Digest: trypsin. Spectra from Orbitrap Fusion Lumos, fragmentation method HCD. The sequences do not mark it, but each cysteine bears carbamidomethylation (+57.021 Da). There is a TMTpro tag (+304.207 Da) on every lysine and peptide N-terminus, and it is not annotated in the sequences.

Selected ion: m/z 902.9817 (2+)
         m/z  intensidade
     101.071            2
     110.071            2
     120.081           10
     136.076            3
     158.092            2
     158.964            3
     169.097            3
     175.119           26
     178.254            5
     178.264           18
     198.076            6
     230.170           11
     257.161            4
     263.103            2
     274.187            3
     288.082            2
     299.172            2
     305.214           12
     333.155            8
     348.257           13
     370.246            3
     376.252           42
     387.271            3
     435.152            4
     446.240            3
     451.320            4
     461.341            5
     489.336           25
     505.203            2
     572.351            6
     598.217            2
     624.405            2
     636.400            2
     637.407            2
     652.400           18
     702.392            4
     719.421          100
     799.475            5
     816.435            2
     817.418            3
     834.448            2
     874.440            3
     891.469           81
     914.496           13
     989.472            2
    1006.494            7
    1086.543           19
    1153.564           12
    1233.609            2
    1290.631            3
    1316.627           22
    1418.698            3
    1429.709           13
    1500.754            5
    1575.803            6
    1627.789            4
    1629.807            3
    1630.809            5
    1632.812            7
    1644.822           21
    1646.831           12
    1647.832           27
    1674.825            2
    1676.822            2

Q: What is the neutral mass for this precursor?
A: 1803.949 Da, which is the difference m/z − 1.00728 multiplied by 2.

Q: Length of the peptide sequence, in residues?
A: The peptide is 13 residues long.

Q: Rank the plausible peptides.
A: AIYFDGDFGQIVR
Certainty: very strong

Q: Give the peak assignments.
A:
Imm-Q 101.07
Imm-F 120.08
Imm-Y 136.08
y1-NH3 158.09
y1 175.12
y2-NH3 257.16
internal FD 263.10
y2 274.19
internal DGD 288.08
internal GQI 299.17
tag ion 305.21
internal FGQ 333.16
a1 348.26
y3-NH3 370.25
b1 376.25
y3 387.27
internal FDGD 435.15
y8++ 446.24
a2 461.34
b2 489.34
y5 572.35
a3 624.41
b3 652.40
y6-NH3 702.39
y6 719.42
b4 799.48
y7-H2O 816.44
y7-NH3 817.42
y7 834.45
y8-NH3 874.44
y8 891.47
b5 914.50
y9-NH3 989.47
y9 1006.49
b7 1086.54
y10 1153.56
b8 1233.61
b9 1290.63
y11 1316.63
b10 1418.70
y12 1429.71

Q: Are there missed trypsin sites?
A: There are none.